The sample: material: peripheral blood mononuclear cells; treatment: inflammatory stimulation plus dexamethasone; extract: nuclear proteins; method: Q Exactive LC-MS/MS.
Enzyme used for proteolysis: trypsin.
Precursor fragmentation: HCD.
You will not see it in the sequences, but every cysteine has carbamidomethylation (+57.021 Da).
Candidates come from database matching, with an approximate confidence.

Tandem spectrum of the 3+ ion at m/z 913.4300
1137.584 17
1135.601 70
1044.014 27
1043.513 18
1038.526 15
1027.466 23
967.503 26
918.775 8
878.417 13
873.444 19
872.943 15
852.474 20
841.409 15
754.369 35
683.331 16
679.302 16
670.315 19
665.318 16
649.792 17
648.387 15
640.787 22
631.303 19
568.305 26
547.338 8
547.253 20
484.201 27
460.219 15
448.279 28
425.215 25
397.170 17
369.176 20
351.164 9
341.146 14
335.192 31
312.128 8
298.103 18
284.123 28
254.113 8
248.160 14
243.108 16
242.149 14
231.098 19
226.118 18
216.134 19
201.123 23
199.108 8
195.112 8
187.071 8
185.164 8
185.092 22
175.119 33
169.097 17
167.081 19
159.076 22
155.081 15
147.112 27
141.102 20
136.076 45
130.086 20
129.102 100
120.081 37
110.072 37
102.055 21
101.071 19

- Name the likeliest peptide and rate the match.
  (pyro)-QGEVSKAASADSTTEGTPADGFTVLSTK - probable

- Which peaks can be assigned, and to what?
  101.071 [immonium Q]; 102.055 [immonium E]; 120.081 [immonium F]; 129.102 [y1-H2O]; 130.086 [y1-NH3]; 147.112 [y1]; 248.160 [y2]; 284.123 [int(PAD)]; 298.103 [b3]; 335.192 [y3]; 341.146 [int(PADG)]; 369.176 [b8-NH3++]; 397.170 [b4]; 448.279 [y4]; 484.201 [b5]; 547.338 [y5]; 568.305 [y11++]; 648.387 [y6]; 649.792 [b14-H2O++]; 665.318 [b7-H2O]; 683.331 [b7]; 754.369 [b8]; 841.409 [b9]; 852.474 [y8]; 967.503 [y9]; 1027.466 [b11]; 1135.601 [y11]

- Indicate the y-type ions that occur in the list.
  y1, y2, y3, y4, y5, y6, y8, y9 and y11.

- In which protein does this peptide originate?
  Core histone macro-H2A.1 (MACROH2A1, O75367), residues 162 to 189.

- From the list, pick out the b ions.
  b3, b4, b5, b7, b8, b9 and b11.